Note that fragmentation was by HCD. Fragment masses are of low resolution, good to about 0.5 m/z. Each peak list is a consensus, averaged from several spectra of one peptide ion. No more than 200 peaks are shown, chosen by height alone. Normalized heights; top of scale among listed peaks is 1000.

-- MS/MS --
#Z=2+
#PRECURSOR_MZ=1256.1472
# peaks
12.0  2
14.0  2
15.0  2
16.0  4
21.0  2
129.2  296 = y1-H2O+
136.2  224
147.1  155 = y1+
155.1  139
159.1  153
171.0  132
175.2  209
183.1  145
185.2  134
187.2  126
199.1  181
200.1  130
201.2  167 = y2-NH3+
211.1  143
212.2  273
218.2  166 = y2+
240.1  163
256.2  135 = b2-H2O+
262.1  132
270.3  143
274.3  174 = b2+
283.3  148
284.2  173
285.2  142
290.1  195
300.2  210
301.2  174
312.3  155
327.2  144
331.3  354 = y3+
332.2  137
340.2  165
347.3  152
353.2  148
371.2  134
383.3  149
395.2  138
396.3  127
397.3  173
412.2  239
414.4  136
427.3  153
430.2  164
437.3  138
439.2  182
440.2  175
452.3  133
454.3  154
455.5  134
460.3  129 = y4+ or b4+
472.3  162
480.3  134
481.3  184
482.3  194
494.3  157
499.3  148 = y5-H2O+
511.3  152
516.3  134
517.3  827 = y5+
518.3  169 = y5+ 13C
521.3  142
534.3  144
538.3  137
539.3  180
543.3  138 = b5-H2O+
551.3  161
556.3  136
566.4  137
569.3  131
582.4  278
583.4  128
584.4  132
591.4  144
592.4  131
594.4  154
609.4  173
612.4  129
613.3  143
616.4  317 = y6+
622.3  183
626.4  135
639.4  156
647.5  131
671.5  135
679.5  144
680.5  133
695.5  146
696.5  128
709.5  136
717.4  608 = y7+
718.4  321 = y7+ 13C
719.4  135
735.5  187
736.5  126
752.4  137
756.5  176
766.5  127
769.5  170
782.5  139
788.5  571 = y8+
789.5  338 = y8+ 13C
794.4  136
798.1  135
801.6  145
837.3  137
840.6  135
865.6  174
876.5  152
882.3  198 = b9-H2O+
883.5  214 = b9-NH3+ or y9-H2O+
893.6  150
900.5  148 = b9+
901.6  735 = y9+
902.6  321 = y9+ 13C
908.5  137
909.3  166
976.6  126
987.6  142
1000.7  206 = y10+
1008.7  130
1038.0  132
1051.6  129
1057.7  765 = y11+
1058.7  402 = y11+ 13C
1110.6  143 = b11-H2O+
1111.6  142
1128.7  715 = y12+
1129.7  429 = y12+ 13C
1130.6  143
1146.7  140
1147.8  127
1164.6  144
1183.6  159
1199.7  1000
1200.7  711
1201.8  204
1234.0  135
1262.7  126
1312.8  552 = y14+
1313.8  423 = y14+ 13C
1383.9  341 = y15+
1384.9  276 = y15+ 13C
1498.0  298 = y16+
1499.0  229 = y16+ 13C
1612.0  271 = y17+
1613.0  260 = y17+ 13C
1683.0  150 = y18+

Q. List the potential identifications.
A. LC(cam)EGTGPNANNALAAGVLATVGELAK - 99%

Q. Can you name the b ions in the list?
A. b2 and b9.